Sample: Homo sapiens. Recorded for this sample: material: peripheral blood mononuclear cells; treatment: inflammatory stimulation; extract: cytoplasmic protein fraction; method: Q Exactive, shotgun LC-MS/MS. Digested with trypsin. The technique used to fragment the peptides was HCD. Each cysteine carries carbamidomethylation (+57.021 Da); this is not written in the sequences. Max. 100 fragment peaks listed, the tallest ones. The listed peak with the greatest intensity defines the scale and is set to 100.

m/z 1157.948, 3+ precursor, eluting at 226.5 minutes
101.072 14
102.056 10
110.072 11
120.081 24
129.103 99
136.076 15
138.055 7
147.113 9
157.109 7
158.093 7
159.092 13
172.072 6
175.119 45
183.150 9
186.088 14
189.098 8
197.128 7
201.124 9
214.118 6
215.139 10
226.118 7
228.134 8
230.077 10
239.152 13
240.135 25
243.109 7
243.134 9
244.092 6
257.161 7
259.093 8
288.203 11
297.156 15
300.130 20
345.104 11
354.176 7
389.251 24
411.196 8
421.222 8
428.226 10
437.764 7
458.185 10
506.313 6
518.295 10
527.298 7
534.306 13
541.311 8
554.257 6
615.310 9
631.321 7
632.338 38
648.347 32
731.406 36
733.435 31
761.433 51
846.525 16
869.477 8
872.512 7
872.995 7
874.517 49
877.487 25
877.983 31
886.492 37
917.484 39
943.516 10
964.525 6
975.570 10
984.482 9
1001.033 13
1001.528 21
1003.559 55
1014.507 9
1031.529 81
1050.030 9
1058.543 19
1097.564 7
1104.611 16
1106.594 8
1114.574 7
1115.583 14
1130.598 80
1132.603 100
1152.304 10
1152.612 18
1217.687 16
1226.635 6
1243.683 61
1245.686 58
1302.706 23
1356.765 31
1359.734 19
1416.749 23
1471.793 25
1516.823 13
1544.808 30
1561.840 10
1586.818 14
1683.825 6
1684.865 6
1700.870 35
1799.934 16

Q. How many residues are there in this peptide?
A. The peptide is 30 residues long.

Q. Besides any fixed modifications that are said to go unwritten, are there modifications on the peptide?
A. Nope.

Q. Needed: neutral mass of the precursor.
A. By the relation M = (m/z − 1.00728) × 3, M is 3470.822 Da.

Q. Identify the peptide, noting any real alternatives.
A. RYTLNILEEIGGGQKVNDDIIVNWVNETLR [very high]

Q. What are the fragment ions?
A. 175.119 is y1 | 288.203 is y2 | 389.251 is y3 | 518.295 is y4 | 632.338 is y5 | 731.406 is y6 | 917.484 is y7 | 1031.529 is y8 | 1130.598 is y9 | 1243.683 is y10 | 1356.765 is y11 | 1471.793 is y12 | 1586.818 is y13 | 1700.870 is y14 | 1799.934 is y15 | 964.525 is y16^2 | 421.222 is b3 | 534.306 is b4 | 648.347 is b5 | 761.433 is b6 | 874.517 is b7 | 437.764 is b7^2 | 1003.559 is b8 | 1132.603 is b9 | 1245.686 is b10 | 1302.706 is b11 | 1359.734 is b12 | 1416.749 is b13 | 1544.808 is b14 | 886.492 is b16^2 | 943.516 is b17^2 | 1001.033 is b18^2 | 1058.543 is b19^2 | 157.109 is y1-18 | 158.093 is y1-17 | 615.310 is y5-17 | 1014.507 is y8-17 | 1683.825 is y14-17 | 631.321 is b5-17 | 1115.583 is b9-17 | 877.487 is b16-18^2 | 877.983 is b16-17^2 | 1050.030 is b19-17^2 | 506.313 is a4 | 733.435 is a6 | 846.525 is a7 | 975.570 is a8 | 1104.611 is a9 | 1217.687 is a10 | 1516.823 is a14 | 172.072 is GGG internal | 186.088 is GQ internal | 197.128 is TL-18 internal | 214.118 is VN internal | 215.139 is TL internal | 228.134 is LN internal | 230.077 is ND internal | 243.109 is GGQ internal | 243.134 is LE internal | 244.092 is NE internal | 257.161 is QK internal | 259.093 is EE internal | 300.130 is GGGQ internal | 345.104 is NDD internal | 101.072 is immonium Q | 102.056 is immonium E | 136.076 is immonium Y | 159.092 is immonium W | 1001.528 is b18^2 isotope

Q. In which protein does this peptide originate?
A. Plastin-2 (LCP1, P13796), residues 501 to 530.

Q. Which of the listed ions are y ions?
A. y1, y2, y3, y4, y5, y6, y7, y8, y9, y10, y11, y12, y13, y14, y15 and y16.

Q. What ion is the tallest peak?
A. The signal at m/z 1132.603 is annotated b9: the first 9 residues (RYTLNILEE), charge 1+.

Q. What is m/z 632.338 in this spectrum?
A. m/z 632.338 is assigned as y5, that is, the last 5 residues (NETLR), charge 1+.